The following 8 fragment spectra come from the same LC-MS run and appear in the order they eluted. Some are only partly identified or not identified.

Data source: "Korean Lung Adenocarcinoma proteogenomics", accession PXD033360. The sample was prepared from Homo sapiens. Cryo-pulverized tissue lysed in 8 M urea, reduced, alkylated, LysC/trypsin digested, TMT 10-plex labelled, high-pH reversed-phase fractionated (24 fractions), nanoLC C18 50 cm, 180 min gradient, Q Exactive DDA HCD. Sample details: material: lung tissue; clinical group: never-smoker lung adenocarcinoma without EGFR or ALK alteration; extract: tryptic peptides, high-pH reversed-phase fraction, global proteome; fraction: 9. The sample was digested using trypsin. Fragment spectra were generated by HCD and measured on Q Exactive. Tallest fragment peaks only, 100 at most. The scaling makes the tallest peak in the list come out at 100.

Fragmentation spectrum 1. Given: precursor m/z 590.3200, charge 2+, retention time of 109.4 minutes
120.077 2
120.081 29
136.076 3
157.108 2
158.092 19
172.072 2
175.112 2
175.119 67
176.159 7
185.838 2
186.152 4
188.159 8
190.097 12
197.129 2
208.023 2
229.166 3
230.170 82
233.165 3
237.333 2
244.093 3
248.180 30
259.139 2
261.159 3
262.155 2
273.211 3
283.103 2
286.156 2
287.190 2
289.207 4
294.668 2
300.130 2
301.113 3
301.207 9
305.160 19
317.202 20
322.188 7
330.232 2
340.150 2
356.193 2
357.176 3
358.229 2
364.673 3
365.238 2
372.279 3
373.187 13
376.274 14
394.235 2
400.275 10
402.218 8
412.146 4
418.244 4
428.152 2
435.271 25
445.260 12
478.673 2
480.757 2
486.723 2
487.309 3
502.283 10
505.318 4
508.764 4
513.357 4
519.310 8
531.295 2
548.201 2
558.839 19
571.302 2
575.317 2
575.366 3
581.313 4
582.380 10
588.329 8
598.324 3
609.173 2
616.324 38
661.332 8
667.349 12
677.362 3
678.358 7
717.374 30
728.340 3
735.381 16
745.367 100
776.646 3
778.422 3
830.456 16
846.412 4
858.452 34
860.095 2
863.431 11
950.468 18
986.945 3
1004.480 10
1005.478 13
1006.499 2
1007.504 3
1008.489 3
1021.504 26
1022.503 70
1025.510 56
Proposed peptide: (+229.16)-SQGNELFR 99%
What each peak is:
  745.37 b5
  230.17 tag ion
  175.12 y1
  616.32 b4
  858.45 b6
  717.37 y6-18
  120.08 immonium F
  435.27 y3
  317.20 b1
  305.16 y2-17
  158.09 y1-17
  735.38 y6
  830.46 a6
  445.26 b2
  863.43 y7
  502.28 b3
  661.33 y5-17
  588.33 a4
  322.19 y2
  678.36 y5
  418.24 y3-17
  846.41 y7-17
  581.31 parent-18^2+
  289.21 a1
  357.18 internal NEL
  244.09 internal NE
  728.34 b5-17
  301.11 internal GNE
  261.16 internal LF
  233.17 internal LF-28
  172.07 internal GN
  157.11 y1-18
  300.13 internal QGN
  283.10 internal GNE-18

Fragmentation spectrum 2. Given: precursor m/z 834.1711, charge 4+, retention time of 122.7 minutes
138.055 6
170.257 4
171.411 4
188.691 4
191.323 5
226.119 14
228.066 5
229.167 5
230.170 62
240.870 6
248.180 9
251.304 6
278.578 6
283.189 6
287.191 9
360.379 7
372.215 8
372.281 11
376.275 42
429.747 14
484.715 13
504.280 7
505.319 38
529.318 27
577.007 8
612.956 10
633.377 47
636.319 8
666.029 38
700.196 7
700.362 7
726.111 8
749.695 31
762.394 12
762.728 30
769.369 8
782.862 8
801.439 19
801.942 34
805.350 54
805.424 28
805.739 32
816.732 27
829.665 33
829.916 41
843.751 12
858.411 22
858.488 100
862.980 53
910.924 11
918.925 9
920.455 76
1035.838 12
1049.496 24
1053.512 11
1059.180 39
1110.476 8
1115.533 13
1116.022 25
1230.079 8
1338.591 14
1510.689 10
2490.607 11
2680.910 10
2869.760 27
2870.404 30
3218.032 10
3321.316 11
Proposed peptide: (+229.16)-GIEFEDESSDRDARPALETQPQQEK(+229.16) 99%
What each peak is:
  858.49 y5
  920.46 b6
  230.17 tag ion
  862.98 y13^2+
  633.38 y3
  376.28 y1
  829.92 parent-17^4+
  666.03 y15^3+
  505.32 y2
  829.67 parent-18^4+
  749.70 b18^3+
  762.73 y18^3+ 13C
  805.42 b5
  529.32 b3
  1049.50 b7
  858.41 b21^3+
  226.12 internal QP
  1338.59 b10
  429.75 y5^2+
  1115.53 b18-17^2+
  762.39 y18^3+
  843.75 y20^3+
  372.28 a2
  612.96 b14^3+
  287.19 b1
  918.93 b14^2+
  1230.08 b20-17^2+
  372.22 y4-18^2+

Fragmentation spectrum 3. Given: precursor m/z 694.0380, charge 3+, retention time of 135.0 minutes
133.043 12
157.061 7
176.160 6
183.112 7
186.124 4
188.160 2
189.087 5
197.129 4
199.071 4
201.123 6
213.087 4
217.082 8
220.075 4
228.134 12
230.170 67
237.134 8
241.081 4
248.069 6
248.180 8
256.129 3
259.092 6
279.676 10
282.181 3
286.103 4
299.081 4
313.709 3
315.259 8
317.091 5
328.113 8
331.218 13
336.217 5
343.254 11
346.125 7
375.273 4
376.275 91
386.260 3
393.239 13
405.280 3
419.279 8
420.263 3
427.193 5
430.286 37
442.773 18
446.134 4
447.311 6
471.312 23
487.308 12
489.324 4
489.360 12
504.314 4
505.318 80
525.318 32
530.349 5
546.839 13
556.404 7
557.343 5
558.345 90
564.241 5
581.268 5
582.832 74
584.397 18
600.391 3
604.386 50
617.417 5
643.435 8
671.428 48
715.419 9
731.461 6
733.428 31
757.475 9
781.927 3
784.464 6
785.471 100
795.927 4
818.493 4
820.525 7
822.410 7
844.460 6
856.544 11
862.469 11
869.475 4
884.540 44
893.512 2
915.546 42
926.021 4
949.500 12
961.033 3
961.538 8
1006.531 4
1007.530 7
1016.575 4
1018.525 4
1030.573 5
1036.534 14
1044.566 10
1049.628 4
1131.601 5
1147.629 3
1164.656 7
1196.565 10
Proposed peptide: (+229.16)-TVQLNVC(+57.02)SSEEVEK(+229.16) 99%
What each peak is:
  785.47 b5
  376.28 y1
  558.35 b3
  505.32 y2
  230.17 tag ion
  604.39 y3
  671.43 b4
  884.54 b6
  430.29 b2
  733.43 y4
  1036.53 y7
  331.22 b1
  133.04 immonium C(cam)
  228.13 internal VQ
  487.31 y2-18
  949.50 y6
  862.47 y5
  856.54 a6
  1044.57 b7
  1196.57 y8
  757.48 a5
  715.42 y4-18
  643.44 a4
  217.08 internal SE
  328.11 internal SEE-18
  346.13 internal SEE
  259.09 internal EE
  248.07 internal C(+57.02)S
  844.46 y5-18
  530.35 a3
  189.09 internal SE-28
  1131.60 b8
  1018.53 y7-18
  1016.58 a7
  220.08 internal C(+57.02)S-28
  199.07 internal SE-18
  241.08 internal EE-18
Probably co-isolated: (+229.16)-IQIPRPDDPSNQIK(+229.16) (3+, m/z 693.74): b2 471.31, y2 489.36, b3 584.40, y3 617.42, y4 731.46, y5 818.49, y6 915.55, y7 1030.57, b7 1049.63, b8 1164.66

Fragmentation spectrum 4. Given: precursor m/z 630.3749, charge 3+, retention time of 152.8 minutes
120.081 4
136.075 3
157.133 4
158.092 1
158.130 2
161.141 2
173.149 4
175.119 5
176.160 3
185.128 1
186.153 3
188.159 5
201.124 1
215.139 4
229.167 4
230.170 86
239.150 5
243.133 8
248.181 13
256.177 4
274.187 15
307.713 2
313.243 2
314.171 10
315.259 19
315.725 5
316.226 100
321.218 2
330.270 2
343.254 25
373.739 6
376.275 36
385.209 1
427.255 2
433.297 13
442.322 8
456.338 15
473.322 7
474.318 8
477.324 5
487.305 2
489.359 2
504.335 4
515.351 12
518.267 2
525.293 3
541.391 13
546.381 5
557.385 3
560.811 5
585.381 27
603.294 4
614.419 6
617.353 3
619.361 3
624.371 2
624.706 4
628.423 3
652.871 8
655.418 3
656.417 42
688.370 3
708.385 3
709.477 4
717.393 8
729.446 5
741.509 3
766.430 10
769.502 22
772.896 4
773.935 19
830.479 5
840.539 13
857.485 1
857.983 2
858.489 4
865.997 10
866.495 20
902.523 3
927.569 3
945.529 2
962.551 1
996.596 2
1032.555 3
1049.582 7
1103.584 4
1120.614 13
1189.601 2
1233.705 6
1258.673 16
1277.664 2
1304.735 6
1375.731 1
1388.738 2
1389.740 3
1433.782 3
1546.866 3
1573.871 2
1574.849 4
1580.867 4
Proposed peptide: (+229.16)-ILEALASSEDVRK(+229.16) 99%
What each peak is:
  316.23 y3^2+
  230.17 tag ion
  656.42 b4
  376.28 y1
  585.38 b3
  343.25 b1
  769.50 b5
  315.26 a1
  773.94 y12^2+
  1258.67 b10
  456.34 b2
  1120.61 y8
  840.54 b6
  515.35 y2-17
  314.17 internal LEA
  717.39 y11^2+
  652.87 y10^2+
  243.13 internal LE
  1049.58 y7
  373.74 y4^2+
  1304.74 y10
  614.42 y3-17
  1233.71 y9
  560.81 y8^2+
  729.45 y4-17
  157.13 internal AL-28
  858.49 y5-17
  1103.58 y8-17
  624.71 parent-17^3+
  215.14 internal LE-28
  256.18 internal VR
  1032.56 y7-17
  1433.78 y11
  741.51 a5
  927.57 b7
  525.29 y7^2+
  557.39 a3
  628.42 a4
  708.39 y11-18^2+
  617.35 y9^2+
  1546.87 y12
  996.60 b8-18
  624.37 parent-18^3+
  427.26 internal LEAL
  307.71 y3-17^2+
  185.13 internal AL
  385.21 internal EALA
  962.55 y6

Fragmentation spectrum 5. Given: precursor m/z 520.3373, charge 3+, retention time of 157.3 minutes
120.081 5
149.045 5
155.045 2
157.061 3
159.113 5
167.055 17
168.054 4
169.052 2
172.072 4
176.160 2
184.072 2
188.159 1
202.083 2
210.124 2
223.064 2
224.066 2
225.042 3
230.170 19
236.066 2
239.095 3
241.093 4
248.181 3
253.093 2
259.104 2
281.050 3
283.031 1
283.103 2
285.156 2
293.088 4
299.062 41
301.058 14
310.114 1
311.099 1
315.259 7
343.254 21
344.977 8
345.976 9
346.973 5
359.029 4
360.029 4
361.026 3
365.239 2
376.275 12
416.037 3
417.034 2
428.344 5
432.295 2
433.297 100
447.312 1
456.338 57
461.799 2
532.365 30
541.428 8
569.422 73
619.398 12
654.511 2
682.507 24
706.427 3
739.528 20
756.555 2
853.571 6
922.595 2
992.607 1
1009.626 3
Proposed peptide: (+229.16)-LLIIGNSSVGK(+229.16) 40%; else (+229.16)-LLLIGNSSVGK(+229.16) 40%; else (+229.16)-ILIIGNSSVGK(+229.16) 20%
What each peak is (best match):
  433.30 y2
  569.42 b3
  456.34 b2
  532.37 y3
  682.51 b4
  343.25 b1
  739.53 b5
  230.17 tag ion
  376.28 y1
  619.40 y4
  541.43 a3
  315.26 a1
  853.57 b6
  428.34 a2
  241.09 internal GNS-18
  172.07 internal GN
  706.43 y5
  1009.63 b8-18
  654.51 a4
  202.08 internal NS
  285.16 internal IGN
  184.07 internal NS-18
  922.60 b7-18
  259.10 internal GNS

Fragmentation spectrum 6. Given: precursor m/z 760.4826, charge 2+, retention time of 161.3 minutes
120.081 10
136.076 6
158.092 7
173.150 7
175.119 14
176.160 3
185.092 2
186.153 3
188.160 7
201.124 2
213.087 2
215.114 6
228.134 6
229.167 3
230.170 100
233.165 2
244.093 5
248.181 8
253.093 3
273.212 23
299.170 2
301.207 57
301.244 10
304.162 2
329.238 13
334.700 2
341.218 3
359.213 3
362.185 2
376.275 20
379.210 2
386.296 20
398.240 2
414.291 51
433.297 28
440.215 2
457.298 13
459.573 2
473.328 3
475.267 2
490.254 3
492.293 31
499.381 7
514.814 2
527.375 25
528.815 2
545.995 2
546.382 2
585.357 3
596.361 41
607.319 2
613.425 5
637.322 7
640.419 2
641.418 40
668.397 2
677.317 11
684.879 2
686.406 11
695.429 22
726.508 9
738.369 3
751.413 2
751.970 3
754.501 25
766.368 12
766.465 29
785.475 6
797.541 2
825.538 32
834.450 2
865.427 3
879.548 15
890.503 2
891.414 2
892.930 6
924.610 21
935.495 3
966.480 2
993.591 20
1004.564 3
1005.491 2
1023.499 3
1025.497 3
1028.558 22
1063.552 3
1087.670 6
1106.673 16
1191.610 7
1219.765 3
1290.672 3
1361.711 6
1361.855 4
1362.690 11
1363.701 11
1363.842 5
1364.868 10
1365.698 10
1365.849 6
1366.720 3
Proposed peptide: (+229.16)-AIINLAVYGK(+229.16) 99%
What each peak is:
  230.17 tag ion
  301.21 b1
  414.29 b2
  596.36 y3
  641.42 b4
  825.54 b6
  766.47 y5
  433.30 y2
  754.50 b5
  527.38 b3
  273.21 a1
  695.43 y4
  924.61 b7
  993.59 y7
  386.30 a2
  376.28 y1
  1106.67 y8
  879.55 y6
  726.51 a5
  499.38 a3
  1087.67 b8
  228.13 internal IN
  136.08 immonium Y
  613.43 a4
  751.97 parent-17^2+
  1219.77 y9
  341.22 internal IIN
  797.54 a6
  299.17 internal NLA
  398.24 internal NLAV
Probably co-isolated: (+229.16)-VQQTVQDLFGR (2+, m/z 760.42): y1 175.12, y3 379.21, b2 457.30, y4 492.29, b3 585.36, y5 607.32, b4 686.41, b5 785.48, y7 834.45, y8 935.50, b7 1028.56, y9 1063.55, y10 1191.61

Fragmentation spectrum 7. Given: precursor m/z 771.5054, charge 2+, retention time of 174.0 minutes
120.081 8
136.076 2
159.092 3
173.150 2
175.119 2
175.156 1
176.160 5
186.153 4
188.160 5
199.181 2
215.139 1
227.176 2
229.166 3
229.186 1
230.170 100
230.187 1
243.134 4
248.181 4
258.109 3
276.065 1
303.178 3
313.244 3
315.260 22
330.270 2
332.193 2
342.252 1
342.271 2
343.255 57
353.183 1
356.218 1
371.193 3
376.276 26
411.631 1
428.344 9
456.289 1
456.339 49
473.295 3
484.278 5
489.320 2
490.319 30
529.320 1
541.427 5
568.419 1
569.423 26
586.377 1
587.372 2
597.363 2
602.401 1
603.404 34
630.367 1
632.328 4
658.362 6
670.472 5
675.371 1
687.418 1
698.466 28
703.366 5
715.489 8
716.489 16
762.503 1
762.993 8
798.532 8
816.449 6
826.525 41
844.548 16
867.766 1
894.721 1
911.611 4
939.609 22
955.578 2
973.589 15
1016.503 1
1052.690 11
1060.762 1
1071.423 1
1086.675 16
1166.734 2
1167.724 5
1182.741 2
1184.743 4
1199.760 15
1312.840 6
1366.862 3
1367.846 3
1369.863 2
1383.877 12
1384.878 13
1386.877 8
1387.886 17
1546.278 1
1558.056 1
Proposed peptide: (+229.16)-LLLEQILNK(+229.16) 99%
What each peak is:
  230.17 tag ion
  343.26 b1
  456.34 b2
  826.53 b5
  603.40 y3
  490.32 y2
  698.47 b4
  376.28 y1
  569.42 b3
  315.26 a1
  939.61 b6
  1086.68 y7
  844.55 y5
  716.49 y4
  973.59 y6
  1199.76 y8
  1052.69 b7
  428.34 a2
  762.99 parent-17^2+
  798.53 a5
  670.47 a4
  484.28 internal LLEQ
  541.43 a3
  911.61 a6
  243.13 internal LE
  371.19 internal LEQ
  473.30 y2-17
  258.11 internal EQ
  227.18 internal LL
  199.18 internal LL-28
  1166.73 b8
  955.58 y6-18
  1182.74 y8-17
  762.50 parent-18^2+
  586.38 y3-17
  356.22 internal LLE
  353.18 internal LEQ-18
  215.14 internal LE-28

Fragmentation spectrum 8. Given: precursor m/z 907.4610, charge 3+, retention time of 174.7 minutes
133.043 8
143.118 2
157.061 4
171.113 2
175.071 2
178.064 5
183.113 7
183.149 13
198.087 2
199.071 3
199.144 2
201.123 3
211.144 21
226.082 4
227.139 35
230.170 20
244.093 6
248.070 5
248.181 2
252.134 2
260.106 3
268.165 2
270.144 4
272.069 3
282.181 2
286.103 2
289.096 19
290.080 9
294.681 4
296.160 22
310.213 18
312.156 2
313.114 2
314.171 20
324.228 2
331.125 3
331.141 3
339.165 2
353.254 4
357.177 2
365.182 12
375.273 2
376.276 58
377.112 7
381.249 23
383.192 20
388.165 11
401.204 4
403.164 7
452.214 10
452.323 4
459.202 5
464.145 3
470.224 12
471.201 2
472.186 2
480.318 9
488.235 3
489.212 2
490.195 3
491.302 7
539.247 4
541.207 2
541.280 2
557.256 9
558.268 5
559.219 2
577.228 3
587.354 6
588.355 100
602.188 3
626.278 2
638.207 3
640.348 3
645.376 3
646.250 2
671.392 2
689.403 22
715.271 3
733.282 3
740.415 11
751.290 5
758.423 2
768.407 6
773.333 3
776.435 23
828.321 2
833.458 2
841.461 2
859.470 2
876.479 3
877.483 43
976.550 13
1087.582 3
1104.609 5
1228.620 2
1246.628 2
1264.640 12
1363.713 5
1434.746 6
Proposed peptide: (+42.01)-AISSSSC(+57.02)ELPLVAVC(+57.02)QVTSTPDK(+229.16) 99%
What each peak is:
  588.36 y3
  376.28 y1
  877.48 y6
  227.14 b2
  776.44 y5
  381.25 internal PLVA
  689.40 y4
  296.16 b3-18
  211.14 internal LP
  230.17 tag ion
  383.19 b4-18
  314.17 b3
  289.10 internal C(+57.02)Q
  310.21 internal PLV
  976.55 y7
  183.15 internal LP-28
  470.22 b5-18
  1264.64 y9
  388.17 internal VC(+57.02)Q
  557.26 b6-18
  290.08 internal C(+57.02)E
  480.32 internal PLVAV
  133.04 immonium C(cam)
  491.30 y2
  183.11 internal IS-18
  377.11 internal SC(+57.02)E
  403.16 internal C(+57.02)EL
  1434.75 y11
  1363.71 y10
  1104.61 y8
  248.07 internal SC(+57.02)
  459.20 internal AVC(+57.02)Q
  294.68 y3^2+
  157.06 internal SS-18
  401.20 b4
  260.11 internal VC(+57.02)
  331.14 internal AVC(+57.02)
  464.15 internal SSC(+57.02)E
  201.12 internal IS
  488.24 b5
  272.07 internal C(+57.02)E-18
  490.20 internal SC(+57.02)EL
  640.35 internal PLVAVC(+57.02)
  1087.58 y8-17
  199.14 a2
  859.47 y6-18
  489.21 internal C(+57.02)QVT
  171.11 internal VA
  1246.63 y9-18
  671.39 y4-18
  324.23 internal LPL
  758.42 y5-18
  175.07 internal SS
  143.12 internal VA-28